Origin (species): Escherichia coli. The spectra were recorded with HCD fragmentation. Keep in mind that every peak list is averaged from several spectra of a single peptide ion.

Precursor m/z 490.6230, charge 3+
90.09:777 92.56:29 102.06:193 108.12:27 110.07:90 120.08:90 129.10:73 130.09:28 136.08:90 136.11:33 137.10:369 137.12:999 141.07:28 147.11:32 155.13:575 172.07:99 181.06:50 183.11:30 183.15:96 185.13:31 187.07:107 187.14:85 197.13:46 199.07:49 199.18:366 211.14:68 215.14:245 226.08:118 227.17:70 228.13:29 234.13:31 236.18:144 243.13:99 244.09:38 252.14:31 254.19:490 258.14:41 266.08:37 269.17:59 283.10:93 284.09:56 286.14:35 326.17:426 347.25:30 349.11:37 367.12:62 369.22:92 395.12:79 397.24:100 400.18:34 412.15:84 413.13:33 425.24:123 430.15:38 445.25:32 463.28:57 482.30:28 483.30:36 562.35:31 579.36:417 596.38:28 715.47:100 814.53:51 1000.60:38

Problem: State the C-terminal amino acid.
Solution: K = lysine.

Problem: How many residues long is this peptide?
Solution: 13 residues.

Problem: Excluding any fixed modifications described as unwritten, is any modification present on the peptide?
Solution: Yes. What should be reported: a heavy SILAC label on K8 and a heavy SILAC label on K13.

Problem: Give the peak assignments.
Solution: [(155.13, "y1 +K[+8.0142]"), (254.19, "y2 +V"), (369.22, "y3 +D"), (482.30, "y4 +L"), (579.36, "y5 +P"), (715.47, "y6 +K[+8.0142]"), (814.53, "y7 +V"), (1000.60, "y9 +GE"), (227.17, "b2 +IL"), (137.12, "y1-H2O"), (236.18, "y2-H2O"), (463.28, "y8-H2O^2"), (199.18, "a2"), (286.14, "int. GEV"), (326.17, "int. PLD"), (347.25, "int. K[+8.0142]PL"), (400.18, "int. NGEV"), (425.24, "int. PLDV"), (430.15, "int. ENGE"), (102.06, "Imm-E")]

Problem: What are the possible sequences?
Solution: ILENGEVK[+8.0142]PLDVK[+8.0142] [near certain, 99%]

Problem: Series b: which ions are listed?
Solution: b2.